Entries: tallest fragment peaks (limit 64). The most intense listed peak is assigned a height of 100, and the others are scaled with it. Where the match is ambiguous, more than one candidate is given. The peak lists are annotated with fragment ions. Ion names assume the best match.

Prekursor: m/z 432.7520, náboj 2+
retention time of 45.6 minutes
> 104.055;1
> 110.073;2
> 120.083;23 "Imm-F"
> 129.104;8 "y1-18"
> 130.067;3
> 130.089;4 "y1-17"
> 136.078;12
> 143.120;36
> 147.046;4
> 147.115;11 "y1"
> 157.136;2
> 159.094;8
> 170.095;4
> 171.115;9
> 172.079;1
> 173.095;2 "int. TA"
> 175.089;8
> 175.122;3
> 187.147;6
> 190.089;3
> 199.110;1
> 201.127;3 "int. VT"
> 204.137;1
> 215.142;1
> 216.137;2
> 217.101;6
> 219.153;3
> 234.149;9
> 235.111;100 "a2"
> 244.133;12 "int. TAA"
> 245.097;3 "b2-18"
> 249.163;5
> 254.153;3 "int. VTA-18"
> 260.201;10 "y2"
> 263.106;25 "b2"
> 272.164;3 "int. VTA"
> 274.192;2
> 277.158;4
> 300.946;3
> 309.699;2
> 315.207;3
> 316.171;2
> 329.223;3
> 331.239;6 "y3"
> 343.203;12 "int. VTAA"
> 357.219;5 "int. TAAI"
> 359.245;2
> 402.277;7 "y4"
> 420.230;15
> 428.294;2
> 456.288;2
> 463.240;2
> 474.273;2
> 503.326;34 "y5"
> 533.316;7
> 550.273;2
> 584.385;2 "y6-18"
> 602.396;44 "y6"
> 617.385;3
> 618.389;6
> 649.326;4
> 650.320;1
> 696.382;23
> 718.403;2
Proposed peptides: {"DFVTAAIK": "near certain"}
Modified residues: none
Calculated monoisotopic mass: 863.4753 Da
Mass error: +16.4 ppm
Cleavages seen: 6 of 7
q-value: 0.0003
Measured neutral mass: 863.489 Da
Order taken from the database: D1-F2

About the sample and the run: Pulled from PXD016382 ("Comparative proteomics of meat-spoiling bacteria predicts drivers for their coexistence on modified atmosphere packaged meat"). The sample: material: bacterial cells; medium: meat simulation medium; time: exponential growth phase. Digestion: trypsin. The instrument was Q Exactive HF-X, and the fragmentation method was HCD.